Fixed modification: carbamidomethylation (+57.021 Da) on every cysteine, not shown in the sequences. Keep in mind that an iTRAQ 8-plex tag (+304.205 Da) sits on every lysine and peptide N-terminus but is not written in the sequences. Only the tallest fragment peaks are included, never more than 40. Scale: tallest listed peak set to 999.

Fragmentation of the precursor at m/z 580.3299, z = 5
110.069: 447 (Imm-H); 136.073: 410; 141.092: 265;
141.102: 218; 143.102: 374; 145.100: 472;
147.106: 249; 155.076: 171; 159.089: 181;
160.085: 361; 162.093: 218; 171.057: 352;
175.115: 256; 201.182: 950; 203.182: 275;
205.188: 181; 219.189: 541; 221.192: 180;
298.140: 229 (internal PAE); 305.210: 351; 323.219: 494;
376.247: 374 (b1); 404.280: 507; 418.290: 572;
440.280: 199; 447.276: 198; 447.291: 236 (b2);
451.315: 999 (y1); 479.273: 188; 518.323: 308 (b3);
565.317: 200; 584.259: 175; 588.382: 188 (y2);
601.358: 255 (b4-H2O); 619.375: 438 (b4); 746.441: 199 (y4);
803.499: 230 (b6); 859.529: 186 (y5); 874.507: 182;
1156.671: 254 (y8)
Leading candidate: AAATLAAVSGTPGLGAQPAELGTHK (prob. 90%)
Elemental formula: C113[13C]14H213N35[15N]2O39 | Monoisotopic mass: 2896.6232 Da | Error: -3.5 ppm | Share of listed intensity explained: 33% | Bonds covered: 10 of 24 | From protein: Interferon regulatory factor 2-binding protein 2 (Irf2bp2, E9Q1P8) | Location: 198-222 | Order taken from the database: L5-A6, A7-Q17, P18-E20, G22-T23

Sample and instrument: Species: Mus musculus. Cell pellets after 24 h inhibitor or DMSO treatment; tryptic digestion, iTRAQ 8-plex labelling, peptide fractionation, LC-MS/MS on TripleTOF 5600, quantification with ProteinPilot. Recorded for this sample: material: cultured fibroblast cells; time: 24 h treatment; medium: DMEM with 10% fetal bovine serum; mixed in run: normal NIH-3T3 and Ras-transformed NIH-3T3 cells treated with vehicle (DMSO), geldanamycin, PU-H71 or pochoxime A. Proteins were subjected to digestion with trypsin. Measured on TripleTOF 5600.